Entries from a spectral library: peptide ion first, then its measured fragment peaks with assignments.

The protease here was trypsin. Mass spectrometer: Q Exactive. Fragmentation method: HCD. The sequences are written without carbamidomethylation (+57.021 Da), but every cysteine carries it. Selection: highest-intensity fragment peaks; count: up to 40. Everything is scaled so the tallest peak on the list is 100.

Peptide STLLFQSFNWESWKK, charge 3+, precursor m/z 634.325
BEGIN PEAKS
(143.082, 38)
(147.113, 26) "y1+"
(159.092, 60) "imm. W"
(161.093, 37) "a2+"
(165.103, 33)
(171.077, 34) "b2-H2O+"
(187.145, 16)
(189.088, 47) "b2+"
(199.181, 42) "internal-LL-CO"
(227.176, 30) "internal-LL"
(233.166, 32)
(234.146, 21)
(244.109, 20)
(244.166, 20)
(251.103, 41)
(259.108, 17)
(275.209, 24) "y2+"
(276.135, 50) "internal-FQ"
(284.161, 100) "b3-H2O+"
(302.172, 30) "b3+"
(420.225, 21)
(461.289, 15) "y3+"
(548.321, 48) "y4+"
(606.301, 25) "y9++"
(661.322, 19) "y10-H2O++"
(661.818, 41) "y10-NH3++"
(677.364, 26) "y5+"
(693.339, 18)
(726.848, 15)
(743.861, 51) "y11++"
(800.406, 19) "y12++"
(800.905, 21) "y12++ iso1"
(853.369, 30)
(863.446, 31) "y6+"
(977.491, 36) "y7+"
(982.409, 29)
(1124.555, 31) "y8+"
(1211.589, 90) "y9+"
(1322.629, 18) "y10-NH3+"
(1339.649, 18) "y10+"
END PEAKS
Assignment confidence: 99%

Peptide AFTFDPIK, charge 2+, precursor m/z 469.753
BEGIN PEAKS
(70.065, 22) "imm. P"
(74.060, 18) "imm. T"
(84.044, 6)
(84.081, 8) "imm. K-NH3"
(86.096, 32) "imm. L/I"
(118.069, 12)
(120.081, 100) "imm. F"
(129.066, 11)
(129.102, 12) "y1-H2O+"
(130.065, 8)
(130.086, 12) "y1-NH3+"
(132.081, 8)
(147.113, 26) "y1+"
(159.091, 7)
(175.039, 7)
(183.149, 14) "internal-PI-CO"
(187.087, 6)
(191.118, 64) "a2+"
(204.134, 5)
(207.065, 26)
(211.144, 10) "internal-PI"
(219.113, 15) "b2+"
(221.128, 8) "internal-FT-CO"
(245.076, 7)
(249.124, 4) "internal-FT"
(260.140, 16)
(260.197, 10) "y2+"
(274.124, 5)
(288.135, 5)
(328.137, 7)
(357.250, 44) "y3+"
(364.151, 4) "internal-TFD"
(373.190, 6)
(392.145, 9)
(472.277, 8) "y4+"
(511.325, 7)
(619.346, 8) "y5+"
(651.336, 12)
(720.392, 27) "y6+"
(730.379, 4)
END PEAKS
Assignment confidence: 99%